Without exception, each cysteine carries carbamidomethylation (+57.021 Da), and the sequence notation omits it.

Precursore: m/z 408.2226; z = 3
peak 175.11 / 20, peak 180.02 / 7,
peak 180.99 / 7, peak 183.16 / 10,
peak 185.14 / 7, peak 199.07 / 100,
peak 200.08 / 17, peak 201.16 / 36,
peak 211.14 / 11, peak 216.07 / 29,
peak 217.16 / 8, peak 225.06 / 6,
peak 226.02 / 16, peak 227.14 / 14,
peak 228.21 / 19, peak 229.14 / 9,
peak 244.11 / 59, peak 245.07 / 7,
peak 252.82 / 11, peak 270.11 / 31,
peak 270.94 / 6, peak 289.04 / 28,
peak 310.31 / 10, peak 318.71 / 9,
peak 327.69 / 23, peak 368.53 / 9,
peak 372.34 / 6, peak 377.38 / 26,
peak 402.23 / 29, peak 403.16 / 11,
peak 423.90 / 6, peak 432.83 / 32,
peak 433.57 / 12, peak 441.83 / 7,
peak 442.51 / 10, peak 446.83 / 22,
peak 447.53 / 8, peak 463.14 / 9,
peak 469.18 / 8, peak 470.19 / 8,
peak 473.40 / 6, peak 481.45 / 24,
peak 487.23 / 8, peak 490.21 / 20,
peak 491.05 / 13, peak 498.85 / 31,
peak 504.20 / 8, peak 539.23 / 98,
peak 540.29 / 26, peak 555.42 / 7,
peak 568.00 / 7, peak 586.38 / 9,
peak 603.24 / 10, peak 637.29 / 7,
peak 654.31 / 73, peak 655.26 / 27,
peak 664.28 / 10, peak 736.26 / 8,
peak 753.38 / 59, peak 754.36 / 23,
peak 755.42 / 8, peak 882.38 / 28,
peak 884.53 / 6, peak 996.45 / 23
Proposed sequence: IINEVDHINR
Probability correct: 99%
Modified residues: none | Precursor error: -0.5 ppm | Bonds covered: 9 of 9 | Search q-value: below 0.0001 | From protein: GMP synthase [glutamine-hydrolyzing] (guaA, D6GQT5) | Protein positions: 485-494 | Species: Filifactor alocis | Order not fixed by the main ion series: none
Ions assigned:
- y1, 175.11
- a2, 199.07
- y4²⁺, 270.11
- y2, 289.04
- y5-H2O²⁺, 318.71
- y5²⁺, 327.69
- y6²⁺, 377.38
- y3, 402.23
- y3 iso1, 403.16
- y7-H2O²⁺, 432.83
- y7²⁺, 441.83
- y8²⁺, 498.85
- y4, 539.23
- y4 iso1, 540.29
- y9²⁺, 555.42
- y5-NH3, 637.29
- y5, 654.31
- y5 iso1, 655.26
- y6, 753.38
- y6 iso1, 754.36
- y7, 882.38
- y8, 996.45

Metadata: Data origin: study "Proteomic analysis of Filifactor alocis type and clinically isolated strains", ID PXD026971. Taxonomy: Filifactor alocis. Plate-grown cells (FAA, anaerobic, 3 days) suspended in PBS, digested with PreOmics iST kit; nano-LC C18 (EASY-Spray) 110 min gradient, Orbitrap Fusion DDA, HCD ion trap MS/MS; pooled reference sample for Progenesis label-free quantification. The sample: material: cells; medium: fastidious anaerobe agar; time: 3 days; extract: tryptic digest (PreOmics iST). Peptides were generated by digestion with trypsin. Spectra from Orbitrap Fusion, fragmentation method HCD. Fragments were measured at unit resolution, so match them within 0.5 m/z.